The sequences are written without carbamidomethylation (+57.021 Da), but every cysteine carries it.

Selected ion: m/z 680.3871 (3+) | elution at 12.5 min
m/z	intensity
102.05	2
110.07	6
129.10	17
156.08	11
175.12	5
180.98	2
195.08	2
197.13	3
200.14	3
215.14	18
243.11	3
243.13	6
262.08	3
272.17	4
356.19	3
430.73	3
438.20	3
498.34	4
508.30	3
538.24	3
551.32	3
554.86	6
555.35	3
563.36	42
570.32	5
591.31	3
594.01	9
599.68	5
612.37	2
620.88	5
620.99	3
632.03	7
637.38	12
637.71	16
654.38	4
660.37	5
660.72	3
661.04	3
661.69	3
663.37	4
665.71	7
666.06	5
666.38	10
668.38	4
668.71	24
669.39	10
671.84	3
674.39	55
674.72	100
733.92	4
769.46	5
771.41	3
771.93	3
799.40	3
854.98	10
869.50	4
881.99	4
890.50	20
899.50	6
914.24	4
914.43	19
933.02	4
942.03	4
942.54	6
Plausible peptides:
* ELAGNASRDNKKTRIIPR [very likely]
Formula: C85H151N31O27
Theoretical neutral mass: 2038.1396 Da
Precursor mass error: -0.0 ppm
Share of listed intensity explained: 64%
Bond coverage: 7 of 17
Species: Homo sapiens
Observed mass: 2038.139 Da
Termini: one end was not made by the enzyme
Assignments:
102.05	2	a1
110.07	6	unknown
129.10	17	unknown
156.08	11	unknown
175.12	5	y1
180.98	2	unknown
195.08	2	unknown
197.13	3	unknown
200.14	3	unknown
215.14	18	a2
243.11	3	int(AGN)
243.13	6	b2
262.08	3	unknown
272.17	4	y2
356.19	3	int(LAGN)
430.73	3	unknown
438.20	3	unknown
498.34	4	y4
508.30	3	unknown
538.24	3	unknown
551.32	3	unknown
554.86	6	y9-17^2+
555.35	3	unknown
563.36	42	y9^2+
570.32	5	unknown
591.31	3	unknown
594.01	9	unknown
599.68	5	y16^3+
612.37	2	y10-17^2+
620.88	5	y10^2+
620.99	3	unknown
632.03	7	unknown
637.38	12	y17^3+
637.71	16	y17^3+ isotope
654.38	4	unknown
660.37	5	unknown
660.72	3	unknown
661.04	3	unknown
661.69	3	unknown
663.37	4	unknown
665.71	7	unknown
666.06	5	unknown
666.38	10	unknown
668.38	4	unknown
668.71	24	unknown
669.39	10	unknown
671.84	3	unknown
674.39	55	parent-18^3+
674.72	100	parent-17^3+
733.92	4	y12-17^2+
769.46	5	y13-17^2+
771.41	3	b14^2+
771.93	3	unknown
799.40	3	b8
854.98	10	y15-17^2+
869.50	4	unknown
881.99	4	unknown
890.50	20	y16-17^2+
899.50	6	unknown
914.24	4	unknown
914.43	19	b9
933.02	4	b17^2+
942.03	4	unknown
942.54	6	unknown

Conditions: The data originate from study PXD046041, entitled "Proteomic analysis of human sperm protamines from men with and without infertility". This one is from Homo sapiens. Conditions of this sample: material: sperm; extract: acid-extracted protamines, gel bands of protamine 1 and 2. The sample was digested using chymotrypsin. The peptides were measured on Orbitrap Fusion Lumos.